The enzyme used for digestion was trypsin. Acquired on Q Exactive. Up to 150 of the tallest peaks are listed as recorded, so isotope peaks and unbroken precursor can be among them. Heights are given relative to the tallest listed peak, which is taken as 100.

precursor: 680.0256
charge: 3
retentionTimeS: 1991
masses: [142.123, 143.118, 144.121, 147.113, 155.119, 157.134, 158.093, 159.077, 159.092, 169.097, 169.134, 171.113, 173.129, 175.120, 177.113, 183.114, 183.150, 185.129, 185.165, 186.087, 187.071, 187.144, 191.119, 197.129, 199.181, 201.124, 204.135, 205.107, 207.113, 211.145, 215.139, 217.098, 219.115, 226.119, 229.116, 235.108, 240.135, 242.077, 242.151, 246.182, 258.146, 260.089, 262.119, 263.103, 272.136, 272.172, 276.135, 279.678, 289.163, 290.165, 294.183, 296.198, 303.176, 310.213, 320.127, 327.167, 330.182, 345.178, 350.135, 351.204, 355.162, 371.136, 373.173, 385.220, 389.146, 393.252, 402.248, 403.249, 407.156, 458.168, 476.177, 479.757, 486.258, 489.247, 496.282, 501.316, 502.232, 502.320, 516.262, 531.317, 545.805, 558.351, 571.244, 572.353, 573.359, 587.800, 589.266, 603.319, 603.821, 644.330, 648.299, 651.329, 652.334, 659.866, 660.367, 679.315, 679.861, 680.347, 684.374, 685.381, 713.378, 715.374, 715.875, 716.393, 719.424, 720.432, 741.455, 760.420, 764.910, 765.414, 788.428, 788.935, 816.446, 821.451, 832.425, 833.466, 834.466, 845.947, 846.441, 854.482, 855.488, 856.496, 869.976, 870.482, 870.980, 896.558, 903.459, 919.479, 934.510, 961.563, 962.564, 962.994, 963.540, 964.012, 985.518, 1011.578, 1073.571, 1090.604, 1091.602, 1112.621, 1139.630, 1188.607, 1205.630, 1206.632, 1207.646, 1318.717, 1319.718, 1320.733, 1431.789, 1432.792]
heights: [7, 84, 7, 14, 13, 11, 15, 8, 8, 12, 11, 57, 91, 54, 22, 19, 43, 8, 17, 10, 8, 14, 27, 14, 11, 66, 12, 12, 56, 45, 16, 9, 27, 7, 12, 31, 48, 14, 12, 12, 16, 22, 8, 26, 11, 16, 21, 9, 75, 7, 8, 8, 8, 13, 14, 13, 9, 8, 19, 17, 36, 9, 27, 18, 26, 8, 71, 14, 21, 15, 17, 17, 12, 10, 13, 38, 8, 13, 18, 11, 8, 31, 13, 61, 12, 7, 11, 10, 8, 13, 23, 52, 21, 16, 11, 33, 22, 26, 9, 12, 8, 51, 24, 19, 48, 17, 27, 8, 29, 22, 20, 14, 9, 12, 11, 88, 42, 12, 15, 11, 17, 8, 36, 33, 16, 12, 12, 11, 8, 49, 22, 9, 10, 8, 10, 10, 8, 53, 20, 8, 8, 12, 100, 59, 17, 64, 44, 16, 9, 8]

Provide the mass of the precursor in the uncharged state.
2037.055 Da, calculated as (m/z − 1.00728) × 3.

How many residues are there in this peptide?
The peptide is 19 residues long.

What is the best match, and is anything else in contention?
ISFDGSIIDEKNFAVIGGR (near certain, 99%)

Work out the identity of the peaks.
{"175.12": "y1 +R", "289.16": "y3 +GG", "402.25": "y4 +I", "501.32": "y5 +V", "572.35": "y6 +A", "719.42": "y7 +F", "833.47": "y8 +N", "961.56": "y9 +K", "1090.60": "y10 +E", "545.81": "y10++", "1205.63": "y11 +D", "603.32": "y11++", "1318.72": "y12 +I", "659.87": "y12++", "1431.79": "y13 +I", "788.43": "y15++ +GS", "845.95": "y16++ +D", "919.48": "y17++ +F", "962.99": "y18++ +S", "201.12": "b2 +IS", "158.09": "y1-NH3", "272.14": "y3-NH3", "385.22": "y4-NH3", "816.45": "y8-NH3", "1073.57": "y10-NH3", "1188.61": "y11-NH3", "183.11": "b2-H2O", "330.18": "b3-H2O", "502.23": "b5-H2O", "589.27": "b6-H2O", "651.33": "b12-H2O++", "173.13": "a2", "143.12": "internal AV-CO", "171.11": "internal AV", "191.12": "internal FA-CO", "207.11": "internal SF-CO", "217.10": "internal SF-H2O", "219.12": "internal FA", "235.11": "internal SF", "240.14": "internal EK-H2O", "242.08": "internal DGS-H2O", "258.15": "internal EK", "260.09": "internal DGS", "262.12": "internal NF", "263.10": "internal FD", "320.13": "internal FDG", "350.14": "internal SFD", "355.16": "internal DEK-H2O", "373.17": "internal DEK", "407.16": "internal SFDG", "486.26": "internal IDEK", "144.12": "internal AV-CO iso1", "290.17": "y3 iso1", "403.25": "y4 iso1", "502.32": "y5 iso1", "573.36": "y6 iso1", "603.82": "y11++ iso1", "660.37": "y12++ iso1", "720.43": "y7 iso1", "788.94": "y15++ iso1", "834.47": "y8 iso1", "846.44": "y16++ iso1", "962.56": "y9 iso1", "1091.60": "y10 iso1", "1206.63": "y11 iso1", "1207.65": "y11 iso2", "1319.72": "y12 iso1", "1432.79": "y13 iso1"}

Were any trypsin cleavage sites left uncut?
The missed-cleavage count is 1, with no cut after K11.

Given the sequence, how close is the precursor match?
Using the theoretical m/z of 680.0250, one obtains an error of +0.9 ppm.

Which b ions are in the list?
b2.